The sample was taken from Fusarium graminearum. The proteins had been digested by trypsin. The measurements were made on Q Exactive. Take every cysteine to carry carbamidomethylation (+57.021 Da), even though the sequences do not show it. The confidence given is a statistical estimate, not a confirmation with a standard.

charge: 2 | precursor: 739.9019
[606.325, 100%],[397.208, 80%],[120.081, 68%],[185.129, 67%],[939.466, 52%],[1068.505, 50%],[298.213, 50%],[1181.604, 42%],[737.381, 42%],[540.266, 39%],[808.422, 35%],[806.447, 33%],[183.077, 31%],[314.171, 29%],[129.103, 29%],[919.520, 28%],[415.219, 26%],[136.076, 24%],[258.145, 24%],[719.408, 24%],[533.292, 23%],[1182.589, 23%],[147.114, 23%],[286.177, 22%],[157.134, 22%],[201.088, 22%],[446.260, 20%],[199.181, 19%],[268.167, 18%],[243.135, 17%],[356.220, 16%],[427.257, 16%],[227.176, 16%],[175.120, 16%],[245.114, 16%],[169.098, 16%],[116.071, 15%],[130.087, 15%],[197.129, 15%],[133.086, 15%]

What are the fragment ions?
147.114,y1
446.260,y4
533.292,y5
737.381,y7
808.422,y8
939.466,y9
1068.505,y10
1181.604,y11
185.129,b2
298.213,b3
129.103,y1-H2O
130.087,y1-NH3
258.145,y2-H2O
157.134,a2
199.181,internal IL-CO
227.176,internal IL
243.135,internal LE
356.220,internal ILE
427.257,internal AILE
120.081,Imm-F

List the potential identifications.
LAILEMAGFSLGEK
Assignment confidence: 0.99